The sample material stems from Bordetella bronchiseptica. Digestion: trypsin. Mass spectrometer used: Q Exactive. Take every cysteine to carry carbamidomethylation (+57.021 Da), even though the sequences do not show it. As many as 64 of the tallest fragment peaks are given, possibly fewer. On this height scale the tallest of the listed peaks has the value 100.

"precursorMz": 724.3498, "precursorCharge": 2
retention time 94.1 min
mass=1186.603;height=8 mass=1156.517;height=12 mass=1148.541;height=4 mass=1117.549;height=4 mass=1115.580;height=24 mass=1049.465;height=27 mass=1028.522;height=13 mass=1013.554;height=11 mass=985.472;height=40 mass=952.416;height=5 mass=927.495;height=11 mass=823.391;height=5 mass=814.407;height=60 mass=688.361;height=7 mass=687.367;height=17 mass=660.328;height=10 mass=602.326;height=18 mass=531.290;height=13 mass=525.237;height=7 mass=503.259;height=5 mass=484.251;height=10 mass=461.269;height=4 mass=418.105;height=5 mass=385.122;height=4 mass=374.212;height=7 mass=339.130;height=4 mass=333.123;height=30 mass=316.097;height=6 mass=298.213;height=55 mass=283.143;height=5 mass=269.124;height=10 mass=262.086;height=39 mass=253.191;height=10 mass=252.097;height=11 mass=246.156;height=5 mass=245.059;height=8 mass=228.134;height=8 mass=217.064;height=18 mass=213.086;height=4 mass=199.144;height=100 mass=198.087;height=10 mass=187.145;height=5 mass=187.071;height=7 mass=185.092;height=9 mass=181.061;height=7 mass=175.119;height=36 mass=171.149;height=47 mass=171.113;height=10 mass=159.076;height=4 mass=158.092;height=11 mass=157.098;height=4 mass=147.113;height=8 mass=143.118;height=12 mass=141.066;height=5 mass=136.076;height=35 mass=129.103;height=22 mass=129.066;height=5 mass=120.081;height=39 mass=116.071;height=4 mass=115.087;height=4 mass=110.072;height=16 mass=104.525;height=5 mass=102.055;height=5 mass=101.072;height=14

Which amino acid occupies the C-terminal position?
R, arginine.

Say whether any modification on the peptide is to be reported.
Yes. What should be reported: oxidation on M1.

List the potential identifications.
M[Oxidation]NASTLPDVEQAR
ID confidence: near certain, 99%

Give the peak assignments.
y1 at 175.119; y2 at 246.156; y3 at 374.212; y4 at 503.259; y5 at 602.326; y7 at 814.407; y8 at 927.495; y10 at 1115.580; y11 at 1186.603; b2 at 262.086; b3 at 333.123; y1-NH3 at 158.092; b2-CH4SO at 198.087; b2-NH3 at 245.059; b3-CH4SO at 269.124; b3-NH3 at 316.097; Imm-Q at 101.072; Imm-E at 102.055
Probable co-eluting peptide: VVVVPSAM[Oxidation]AGETNR/2 at m/z 723.37, with b2 at 199.144; b3 at 298.213; y9 at 952.416; y10 at 1049.465; y11 at 1148.541